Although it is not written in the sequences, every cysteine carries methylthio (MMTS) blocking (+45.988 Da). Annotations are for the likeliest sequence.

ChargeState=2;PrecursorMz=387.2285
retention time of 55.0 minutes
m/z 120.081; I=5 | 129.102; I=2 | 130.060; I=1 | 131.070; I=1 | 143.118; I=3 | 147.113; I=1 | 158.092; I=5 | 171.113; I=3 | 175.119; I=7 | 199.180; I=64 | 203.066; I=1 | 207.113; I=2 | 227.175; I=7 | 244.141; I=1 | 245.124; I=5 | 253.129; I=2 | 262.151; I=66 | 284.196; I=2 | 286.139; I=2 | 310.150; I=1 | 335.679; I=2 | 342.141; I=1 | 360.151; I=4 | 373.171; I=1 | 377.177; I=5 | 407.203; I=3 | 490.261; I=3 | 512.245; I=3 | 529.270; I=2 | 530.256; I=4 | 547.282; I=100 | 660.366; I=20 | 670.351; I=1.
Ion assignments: 175.12 is y1 +R; 262.15 is y2 +S; 377.18 is y3 +D; 490.26 is y4 +L; 547.28 is y5 +G; 660.37 is y6 +I; 227.18 is b2 +LI; 284.20 is b3 +G; 158.09 is y1-NH3; 244.14 is y2-H2O; 245.12 is y2-NH3; 360.15 is y3-NH3; 529.27 is y5-H2O; 530.26 is y5-NH3; 199.18 is a2; 143.12 is IG-CO internal; 171.11 is IG internal; 203.07 is DS internal; 286.14 is GLD internal; 373.17 is GLDS internal
Top candidate: LIGLDSR [0.90]
Modified residues: none
Elemental formula: C33H60N10O11

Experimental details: The sample comes from Marchantia polymorpha. Peptides were produced with trypsin as the protease. Instrument used: Orbitrap Exploris 480. Fragmentation used: HCD.